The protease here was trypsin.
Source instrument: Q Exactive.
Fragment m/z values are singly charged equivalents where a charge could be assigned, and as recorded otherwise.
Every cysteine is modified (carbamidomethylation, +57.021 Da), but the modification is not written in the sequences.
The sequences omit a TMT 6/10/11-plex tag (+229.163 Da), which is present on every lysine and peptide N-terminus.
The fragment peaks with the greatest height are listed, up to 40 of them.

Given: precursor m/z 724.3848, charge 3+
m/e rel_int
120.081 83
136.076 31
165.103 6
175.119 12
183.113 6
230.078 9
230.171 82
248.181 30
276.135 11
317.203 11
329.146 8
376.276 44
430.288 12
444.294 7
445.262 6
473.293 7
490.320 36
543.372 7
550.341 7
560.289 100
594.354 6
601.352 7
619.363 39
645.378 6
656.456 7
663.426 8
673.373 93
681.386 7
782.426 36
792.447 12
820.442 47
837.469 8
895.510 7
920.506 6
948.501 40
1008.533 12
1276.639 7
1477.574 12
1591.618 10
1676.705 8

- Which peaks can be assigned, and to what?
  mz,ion
376.276,y1 +K
490.320,y2 +N
619.363,y3 +E
782.426,y4 +Y
895.510,y5 +L
317.203,b1 +S
445.262,b2 +Q
560.289,b3 +D
673.373,b4 +L
820.442,b5 +F
948.501,b6 +Q
1276.639,b9 +VND
473.293,y2-NH3
601.352,y3-H2O
645.378,a4
792.447,a5
920.506,a6
230.078,int ND
276.135,int FQ
329.146,int VND
120.081,imm. F
136.076,imm. Y
230.171,cleaved tag

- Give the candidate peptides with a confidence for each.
  - SQDLFQVNDLYENK | 99%

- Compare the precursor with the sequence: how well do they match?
  theoretical_mz=724.3843; error=+0.6 ppm.

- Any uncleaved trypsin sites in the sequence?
  No missed cleavages.